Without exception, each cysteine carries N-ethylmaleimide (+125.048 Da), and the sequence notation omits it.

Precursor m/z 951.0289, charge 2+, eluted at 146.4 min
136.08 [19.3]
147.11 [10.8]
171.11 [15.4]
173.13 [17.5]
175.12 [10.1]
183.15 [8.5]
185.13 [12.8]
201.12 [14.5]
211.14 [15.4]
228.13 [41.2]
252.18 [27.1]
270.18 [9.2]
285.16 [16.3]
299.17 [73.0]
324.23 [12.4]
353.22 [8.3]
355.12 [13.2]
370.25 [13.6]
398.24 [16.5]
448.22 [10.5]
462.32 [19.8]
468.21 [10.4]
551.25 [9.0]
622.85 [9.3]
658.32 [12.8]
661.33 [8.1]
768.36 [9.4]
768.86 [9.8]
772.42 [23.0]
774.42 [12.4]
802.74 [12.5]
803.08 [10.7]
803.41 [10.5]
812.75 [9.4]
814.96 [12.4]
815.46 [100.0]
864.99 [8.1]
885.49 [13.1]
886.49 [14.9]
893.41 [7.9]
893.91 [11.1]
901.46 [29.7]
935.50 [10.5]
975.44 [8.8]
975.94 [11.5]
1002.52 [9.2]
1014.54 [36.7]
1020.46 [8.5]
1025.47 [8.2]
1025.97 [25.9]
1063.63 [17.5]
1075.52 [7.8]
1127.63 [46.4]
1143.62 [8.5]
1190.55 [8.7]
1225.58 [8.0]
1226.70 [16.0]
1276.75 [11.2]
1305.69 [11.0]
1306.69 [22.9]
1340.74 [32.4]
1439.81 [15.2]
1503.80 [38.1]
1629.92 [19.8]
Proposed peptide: INAVYNVLLEYM[Oxidation]PLPK[Label:13C(6)15N(2)]
Estimated confidence: high
Next best: none found
Formula: C83[13C]6H141N17[15N]2O24S
Precursor error: +9.1 ppm
Bond coverage: 11 of 15
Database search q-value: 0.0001
Source protein: Apoptosis inhibitor 5 homolog (cass, Q9V431)
Organism: Drosophila melanogaster
Observed mass: 1900.043 Da
Explained peaks:
  136.08 imm(Y)
  171.11 int(AV)
  183.15 int(PL-CO)
  211.14 int(PL)
  228.13 b2
  252.18 y2
  285.16 int(NAV)
  299.17 b3
  370.25 a4
  398.24 b4
  448.22 int(NAVY)
  462.32 y4
  658.32 b6-NH3
  772.42 y6
  774.42 b7
  901.46 y7
  1014.54 y8
  1063.63 y9-CH4SO
  1127.63 y9
  1226.70 y10
  1340.74 y11
  1439.81 y12-CH4SO
  1503.80 y12

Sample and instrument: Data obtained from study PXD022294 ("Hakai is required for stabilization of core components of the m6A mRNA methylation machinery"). Taxon: Drosophila melanogaster. Peptides were produced with trypsin as the protease. Setup: Q Exactive Plus, HCD.